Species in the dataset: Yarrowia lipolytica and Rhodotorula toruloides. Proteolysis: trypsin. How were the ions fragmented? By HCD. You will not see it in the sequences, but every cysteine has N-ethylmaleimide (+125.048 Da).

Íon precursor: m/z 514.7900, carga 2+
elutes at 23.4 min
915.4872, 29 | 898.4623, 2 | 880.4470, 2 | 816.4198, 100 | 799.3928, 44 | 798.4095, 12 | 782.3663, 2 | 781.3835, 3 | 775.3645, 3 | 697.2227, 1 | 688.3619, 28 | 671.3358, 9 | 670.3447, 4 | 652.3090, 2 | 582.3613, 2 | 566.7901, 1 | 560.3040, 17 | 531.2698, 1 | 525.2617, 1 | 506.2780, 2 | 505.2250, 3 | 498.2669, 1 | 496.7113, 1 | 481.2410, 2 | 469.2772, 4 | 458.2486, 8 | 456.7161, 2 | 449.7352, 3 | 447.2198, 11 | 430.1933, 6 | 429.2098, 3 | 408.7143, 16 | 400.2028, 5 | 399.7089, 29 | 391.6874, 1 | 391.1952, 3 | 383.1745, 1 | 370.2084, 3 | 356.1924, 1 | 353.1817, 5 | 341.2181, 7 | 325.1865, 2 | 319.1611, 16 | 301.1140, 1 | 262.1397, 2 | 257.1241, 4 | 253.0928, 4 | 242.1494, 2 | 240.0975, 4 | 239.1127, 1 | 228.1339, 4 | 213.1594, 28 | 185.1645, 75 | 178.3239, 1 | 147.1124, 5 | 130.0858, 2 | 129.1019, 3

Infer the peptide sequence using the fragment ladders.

Neutral mass 1027.565 Da (precursor m/z 514.7900, 2+).

y fragments, read from the C-terminus, starting with one water and one proton (19.018):
y1 147.1124: +128.0946 = K
y2 262.1397: +115.0273 = D
y3 319.1611: +57.0214 = G
y4 447.2198: +128.0587 = Q
y5 560.3040: +113.0842 = L/I
y6 688.3619: +128.0579 = Q
y7 816.4198: +128.0579 = Q
y8 915.4872: +99.0674 = V
From: last y ion; to: whole peptide (MH+); difference: 113.09 = L/I

Start at 1.007 (a proton) and follow the b series from the N-terminus:
b2 213.1594: +212.1521 = a gap that may be L/I + V (this step gives no order)
b3 341.2181: +128.0587 = Q
b4 469.2772: +128.0591 = Q
b5 582.3613: +113.0841 = L/I

The spectrum matches IVQQLQGDK, whose calculated mass is 1027.566 Da. Note that the steps do not separate L from I.

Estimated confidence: near certain, 99%
Explained peaks: 147.1124: y1 | 262.1397: y2 | 319.1611: y3 | 447.2198: y4 | 560.3040: y5 | 688.3619: y6 | 816.4198: y7 | 408.7143: y7^2 | 915.4872: y8 | 458.2486: y8^2 | 213.1594: b2 | 341.2181: b3 | 469.2772: b4 | 582.3613: b5 | 129.1019: y1-18 | 130.0858: y1-17 | 429.2098: y4-18 | 430.1933: y4-17 | 671.3358: y6-17 | 798.4095: y7-18 | 799.3928: y7-17 | 399.7089: y7-18^2 | 400.2028: y7-17^2 | 898.4623: y8-17 | 449.7352: y8-17^2 | 185.1645: a2 | 506.2780: precursor-17^2 | 228.1339: internal-VQ | 242.1494: internal-QL | 257.1241: internal-QQ | 301.1140: internal-QGD | 356.1924: internal-VQQ | 370.2084: internal-QQL | 498.2669: internal-QQLQ